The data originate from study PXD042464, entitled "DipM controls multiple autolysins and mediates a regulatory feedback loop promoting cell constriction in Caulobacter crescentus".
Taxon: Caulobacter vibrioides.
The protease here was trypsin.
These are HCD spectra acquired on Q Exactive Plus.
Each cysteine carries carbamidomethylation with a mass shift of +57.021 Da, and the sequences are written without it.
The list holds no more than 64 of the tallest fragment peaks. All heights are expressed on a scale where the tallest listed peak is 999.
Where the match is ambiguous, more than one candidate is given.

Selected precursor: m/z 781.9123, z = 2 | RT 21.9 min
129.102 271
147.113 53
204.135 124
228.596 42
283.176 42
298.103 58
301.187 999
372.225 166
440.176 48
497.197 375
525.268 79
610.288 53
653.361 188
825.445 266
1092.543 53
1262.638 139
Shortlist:
1. (-17.03)-QAEQGLKPGAEVAPGK (confidence 99%)
Modifications: cyclisation to pyroglutamate on the N-terminus
Molecular formula: C68H111N19O23
Calculated mass: 1561.8100 Da
Precursor error: +0.0 ppm
Bonds covered: 9 of 15
From protein: Uncharacterized protein (CCNA_03970, A0A0H3IWJ9)
Position in protein: 30-45
Neutral mass: 1561.810 Da
Order not shown by the fragments: Q1-Q4, P8-E11
Assignments: 129.102 y1-H2O | 147.113 y1 | 204.135 y2 | 283.176 y3-H2O | 301.187 y3 | 372.225 y4 | 440.176 b4 | 497.197 b5 | 525.268 internal PGAEVA | 610.288 b6 | 653.361 y7-H2O | 825.445 y9 | 1092.543 b11 | 1262.638 b13